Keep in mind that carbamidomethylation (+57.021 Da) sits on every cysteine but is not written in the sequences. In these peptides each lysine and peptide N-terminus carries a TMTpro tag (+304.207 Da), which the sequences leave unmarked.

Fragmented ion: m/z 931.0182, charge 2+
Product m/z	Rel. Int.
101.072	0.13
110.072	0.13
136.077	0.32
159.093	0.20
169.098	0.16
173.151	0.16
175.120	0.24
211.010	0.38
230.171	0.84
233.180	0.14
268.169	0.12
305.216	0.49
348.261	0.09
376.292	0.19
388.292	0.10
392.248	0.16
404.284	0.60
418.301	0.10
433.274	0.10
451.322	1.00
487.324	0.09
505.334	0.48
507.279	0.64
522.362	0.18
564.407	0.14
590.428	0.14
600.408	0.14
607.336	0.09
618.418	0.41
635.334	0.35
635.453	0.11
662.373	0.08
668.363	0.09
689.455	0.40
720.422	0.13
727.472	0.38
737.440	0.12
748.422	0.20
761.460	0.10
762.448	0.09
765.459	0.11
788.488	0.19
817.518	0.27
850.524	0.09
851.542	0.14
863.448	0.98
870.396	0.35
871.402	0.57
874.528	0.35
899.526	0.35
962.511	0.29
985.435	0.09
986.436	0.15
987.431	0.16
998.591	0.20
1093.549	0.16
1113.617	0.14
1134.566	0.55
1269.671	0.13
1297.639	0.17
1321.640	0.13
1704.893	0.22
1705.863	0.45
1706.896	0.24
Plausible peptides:
- SDQLDVGDYIK 99%
Modified residues: only the fixed ones
Monoisotopic mass: 1860.0126 Da
Precursor error: +5.0 ppm
Matched intensity: 41%
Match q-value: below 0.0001
Protein's organism: Mus musculus
Assignments: 101.072 is Imm-Q, 136.077 is Imm-Y, 305.216 is intact tag, 392.248 is b(1), 451.322 is y(1), 507.279 is b(2), 564.407 is y(2), 607.336 is a(3), 635.334 is b(3), 720.422 is a(4), 727.472 is y(3), 748.422 is b(4), 863.448 is b(5), 899.526 is y(5), 962.511 is b(6), 998.591 is y(6), 1113.617 is y(7), 1134.566 is b(8), 1297.639 is b(9)

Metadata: This sample is of Mus musculus origin. The sample: material: medial prefrontal cortex. Peptides were produced with trypsin as the protease. The instrument was Orbitrap Fusion Lumos.